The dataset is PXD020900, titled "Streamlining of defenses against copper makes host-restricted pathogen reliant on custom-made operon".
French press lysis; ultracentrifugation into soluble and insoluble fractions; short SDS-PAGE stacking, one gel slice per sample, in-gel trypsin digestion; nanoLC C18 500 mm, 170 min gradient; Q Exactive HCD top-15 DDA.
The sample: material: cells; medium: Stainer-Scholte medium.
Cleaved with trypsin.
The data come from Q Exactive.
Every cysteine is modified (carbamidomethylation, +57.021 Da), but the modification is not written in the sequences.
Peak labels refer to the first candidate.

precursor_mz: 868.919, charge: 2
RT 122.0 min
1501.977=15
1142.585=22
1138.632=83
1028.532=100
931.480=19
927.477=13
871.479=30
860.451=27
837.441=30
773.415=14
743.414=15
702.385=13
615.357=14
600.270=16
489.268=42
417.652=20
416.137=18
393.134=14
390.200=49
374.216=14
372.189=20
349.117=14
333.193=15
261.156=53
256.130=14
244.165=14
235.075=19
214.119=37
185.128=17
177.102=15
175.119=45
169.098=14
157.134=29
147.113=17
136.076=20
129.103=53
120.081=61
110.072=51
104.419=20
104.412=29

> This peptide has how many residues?
18 residues in total.

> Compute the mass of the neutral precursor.
M = (m/z − 1.00728) × 2 = 1735.823 Da.

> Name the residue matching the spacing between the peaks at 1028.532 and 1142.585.
A residue mass of 114.043, that of asparagine (N), matches the observed gap of 114.053.

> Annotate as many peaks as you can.
y1 147.113 | y3 261.156 | y4 390.200 | y5 489.268 | y7 702.385 | y8 773.415 | y9 860.451 | y10 931.480 | y11 1028.532 | y12 1142.585 | b3 214.119 | y4-H2O 372.189 | a2 129.103 | internal PA 169.098 | internal SM[+15.9949] 235.075 | internal PAS 256.130 | internal SM[+15.9949]N 349.117 | Imm-F 120.081

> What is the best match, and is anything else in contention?
1) GVGFSM[+15.9949]NPASANVVEGGK (0.99)
Further peaks fit a co-eluting peptide: ALGGDADPAVQQGLAAQR, 2+, precursor 869.45. Ions: y1 175.119 | b2 185.128 | y3 374.216 | y6 615.357 | y7 743.414 | y8 871.479 | y11 1138.632